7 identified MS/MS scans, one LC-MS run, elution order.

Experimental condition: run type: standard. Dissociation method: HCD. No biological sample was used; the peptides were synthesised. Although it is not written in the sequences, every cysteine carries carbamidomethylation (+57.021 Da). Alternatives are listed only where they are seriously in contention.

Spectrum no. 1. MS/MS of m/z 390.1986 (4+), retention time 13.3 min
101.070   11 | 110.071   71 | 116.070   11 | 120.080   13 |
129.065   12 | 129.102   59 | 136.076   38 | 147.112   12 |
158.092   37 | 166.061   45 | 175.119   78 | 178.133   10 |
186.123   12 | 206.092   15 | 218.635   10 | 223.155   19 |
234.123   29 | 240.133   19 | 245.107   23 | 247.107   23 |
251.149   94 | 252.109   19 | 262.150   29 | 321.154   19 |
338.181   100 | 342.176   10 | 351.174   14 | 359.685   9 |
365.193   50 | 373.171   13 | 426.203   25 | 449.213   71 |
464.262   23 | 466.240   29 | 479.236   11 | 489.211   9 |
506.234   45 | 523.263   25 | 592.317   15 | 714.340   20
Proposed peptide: IHNVQKEDAGQYR
Conf.: 99%
Peak annotations: 101.07 = imm Q, 110.07 = imm H, 129.07 = int(AG), 136.08 = imm Y, 158.09 = y1-NH3, 175.12 = y1, 223.16 = a2, 251.15 = b2, 252.11 = int(HN), 321.15 = y2-NH3, 338.18 = y2, 342.18 = int(NVQ), 365.19 = b3, 373.17 = int(KED), 449.21 = y3-NH3, 464.26 = b4, 466.24 = y3, 479.24 = int(HNVQ), 506.23 = y4-NH3, 523.26 = y4, 592.32 = b5, 714.34 = y12-NH3 2+

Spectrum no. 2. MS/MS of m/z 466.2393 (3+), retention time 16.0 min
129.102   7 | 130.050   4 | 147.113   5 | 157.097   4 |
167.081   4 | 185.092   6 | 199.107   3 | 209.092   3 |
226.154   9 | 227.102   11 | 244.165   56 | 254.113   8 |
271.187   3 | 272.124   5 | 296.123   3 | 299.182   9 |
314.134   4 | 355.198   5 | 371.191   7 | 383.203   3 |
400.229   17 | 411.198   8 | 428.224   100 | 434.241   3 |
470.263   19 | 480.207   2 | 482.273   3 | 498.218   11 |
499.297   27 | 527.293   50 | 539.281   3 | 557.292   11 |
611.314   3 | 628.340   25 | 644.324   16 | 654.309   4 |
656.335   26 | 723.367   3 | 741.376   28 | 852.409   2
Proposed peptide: RAAEVEPSSPEPK
Conf.: 99%
Peak annotations: 129.10 = y1-H2O, 147.11 = y1, 157.10 = int(PS-CO), 167.08 = int(PS-H2O), 185.09 = int(PS), 199.11 = int(EP-CO), 209.09 = int(EP-H2O), 226.15 = y2-H2O, 227.10 = int(EP), 244.17 = y2, 254.11 = int(AAE-H2O), 271.19 = a3, 272.12 = int(AAE), 296.12 = int(EPS-H2O), 299.18 = b3, 314.13 = int(EPS), 355.20 = y3-H2O, 371.19 = y7 2+, 400.23 = a4, 411.20 = b4-NH3, 428.22 = b4, 470.26 = y4, 498.22 = int(PSSPE), 499.30 = a5, 527.29 = b5, 539.28 = y5-H2O, 557.29 = y5, 628.34 = a6, 644.32 = y6, 656.34 = b6, 723.37 = y7-H2O, 741.38 = y7, 852.41 = y8-H2O

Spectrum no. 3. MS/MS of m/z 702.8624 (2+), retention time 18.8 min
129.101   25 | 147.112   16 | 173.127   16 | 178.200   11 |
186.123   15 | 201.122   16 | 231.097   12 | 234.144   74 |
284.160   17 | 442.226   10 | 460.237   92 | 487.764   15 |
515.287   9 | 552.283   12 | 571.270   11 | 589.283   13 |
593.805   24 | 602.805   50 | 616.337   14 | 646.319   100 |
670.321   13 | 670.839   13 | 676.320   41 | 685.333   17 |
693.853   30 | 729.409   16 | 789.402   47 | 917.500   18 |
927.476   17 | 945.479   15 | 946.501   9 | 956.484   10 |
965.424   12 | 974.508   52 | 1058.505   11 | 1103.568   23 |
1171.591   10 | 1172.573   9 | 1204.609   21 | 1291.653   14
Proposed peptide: ISTEGKLSEPESK
Conf.: 99%
Peak annotations: 129.10 = y1-H2O, 147.11 = y1, 173.13 = a2, 186.12 = int(GK), 201.12 = b2, 231.10 = int(TE), 234.14 = y2, 284.16 = b3-H2O, 442.23 = y4-H2O, 460.24 = y4, 487.76 = y9 2+, 552.28 = y10 2+, 571.27 = y5-H2O, 589.28 = y5, 593.81 = y11-H2O 2+, 602.81 = y11 2+, 616.34 = b6, 646.32 = y12 2+, 676.32 = y6, 693.85 = precursor-H2O 2+, 729.41 = b7, 789.40 = y7, 917.50 = y8, 927.48 = b9-H2O, 945.48 = b9, 974.51 = y9, 1103.57 = y10, 1171.59 = b11, 1204.61 = y11, 1291.65 = y12

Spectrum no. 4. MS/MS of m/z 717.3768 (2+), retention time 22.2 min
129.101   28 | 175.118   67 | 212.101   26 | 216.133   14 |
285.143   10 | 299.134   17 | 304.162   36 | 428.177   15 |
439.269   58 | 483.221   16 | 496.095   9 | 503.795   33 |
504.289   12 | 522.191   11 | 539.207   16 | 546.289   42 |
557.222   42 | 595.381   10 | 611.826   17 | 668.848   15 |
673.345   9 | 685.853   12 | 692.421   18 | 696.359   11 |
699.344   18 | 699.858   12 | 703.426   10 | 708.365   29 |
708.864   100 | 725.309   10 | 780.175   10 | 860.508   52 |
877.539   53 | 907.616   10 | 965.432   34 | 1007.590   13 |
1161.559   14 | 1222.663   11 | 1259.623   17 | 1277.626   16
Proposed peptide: PNSEEPAPPALRR
Conf.: 99%
Peak annotations: 175.12 = y1, 212.10 = b2, 299.13 = b3, 428.18 = b4, 439.27 = y8 2+, 503.80 = y9 2+, 539.21 = b5-H2O, 557.22 = b5, 611.83 = y11 2+, 668.85 = y12 2+, 692.42 = y6-NH3, 708.37 = precursor-H2O 2+, 708.86 = precursor-NH3 2+, 725.31 = b7, 860.51 = y8-NH3, 877.54 = y8, 1222.66 = y11, 1259.62 = b12

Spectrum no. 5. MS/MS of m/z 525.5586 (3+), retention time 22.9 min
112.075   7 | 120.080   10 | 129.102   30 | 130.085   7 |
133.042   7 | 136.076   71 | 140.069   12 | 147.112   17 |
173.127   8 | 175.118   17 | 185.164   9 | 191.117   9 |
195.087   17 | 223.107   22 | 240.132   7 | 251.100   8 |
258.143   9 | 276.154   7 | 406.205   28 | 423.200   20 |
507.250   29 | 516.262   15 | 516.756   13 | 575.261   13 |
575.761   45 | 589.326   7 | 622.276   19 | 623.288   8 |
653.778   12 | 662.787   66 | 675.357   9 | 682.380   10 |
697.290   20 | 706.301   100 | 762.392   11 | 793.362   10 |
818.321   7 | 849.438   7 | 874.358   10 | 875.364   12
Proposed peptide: YSWREACDTGSSR
Conf.: 99%
Peak annotations: 133.04 = imm C(cam), 136.08 = imm Y, 175.12 = y1, 223.11 = a2, 251.10 = b2, 406.21 = y4, 507.25 = y5, 622.28 = y6, 653.78 = y11-H2O 2+, 662.79 = y11 2+, 697.29 = y12-H2O 2+, 706.30 = y12 2+, 793.36 = b6

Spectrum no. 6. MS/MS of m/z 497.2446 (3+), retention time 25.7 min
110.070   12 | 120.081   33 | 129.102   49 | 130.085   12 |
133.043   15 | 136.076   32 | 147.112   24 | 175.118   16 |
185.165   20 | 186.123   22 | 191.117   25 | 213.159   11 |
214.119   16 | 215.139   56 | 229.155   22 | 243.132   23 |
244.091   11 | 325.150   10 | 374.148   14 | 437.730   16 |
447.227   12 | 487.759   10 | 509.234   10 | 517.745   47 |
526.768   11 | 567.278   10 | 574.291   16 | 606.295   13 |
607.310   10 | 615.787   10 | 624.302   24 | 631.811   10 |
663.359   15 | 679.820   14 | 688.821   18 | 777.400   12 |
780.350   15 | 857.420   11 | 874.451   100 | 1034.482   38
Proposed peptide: LENVCPNSWRSK
Conf.: 99%
Peak annotations: 129.10 = y1-H2O, 130.09 = y1-NH3, 133.04 = imm C(cam), 147.11 = y1, 186.12 = int(NV-CO), 214.12 = int(NV), 215.14 = a2, 243.13 = b2, 244.09 = int(EN), 374.15 = int(NVC), 437.73 = y7 2+, 509.23 = y8-NH3 2+, 517.75 = y8 2+, 567.28 = y9 2+, 615.79 = y10-NH3 2+, 624.30 = y10 2+, 663.36 = y5, 679.82 = y11-H2O 2+, 688.82 = y11 2+, 777.40 = y6, 857.42 = y7-NH3, 874.45 = y7, 1034.48 = y8

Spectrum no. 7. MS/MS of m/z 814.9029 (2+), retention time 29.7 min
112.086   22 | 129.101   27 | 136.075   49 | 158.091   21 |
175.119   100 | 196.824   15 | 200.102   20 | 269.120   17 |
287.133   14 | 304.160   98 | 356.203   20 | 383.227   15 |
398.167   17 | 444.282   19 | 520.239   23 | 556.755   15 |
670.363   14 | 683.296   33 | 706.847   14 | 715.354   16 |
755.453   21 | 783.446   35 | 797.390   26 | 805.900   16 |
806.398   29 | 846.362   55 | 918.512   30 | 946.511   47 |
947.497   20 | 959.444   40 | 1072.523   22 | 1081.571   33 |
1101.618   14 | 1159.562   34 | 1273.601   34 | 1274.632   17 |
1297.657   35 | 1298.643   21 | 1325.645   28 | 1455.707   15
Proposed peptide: AQRNSLLYYSEER
Conf.: 99%
Peak annotations: 112.09 = imm R-NH3, 136.08 = imm Y, 158.09 = y1-NH3, 175.12 = y1, 200.10 = b2, 287.13 = y2-NH3, 304.16 = y2, 356.20 = b3, 520.24 = y4, 670.36 = b6, 683.30 = y5, 706.85 = y11-NH3 2+, 715.35 = y11 2+, 755.45 = a7, 783.45 = b7, 805.90 = precursor-H2O 2+, 806.40 = precursor-NH3 2+, 846.36 = y6, 918.51 = a8, 946.51 = b8, 959.44 = y7, 1072.52 = y8, 1159.56 = y9, 1273.60 = y10, 1297.66 = a11, 1325.65 = b11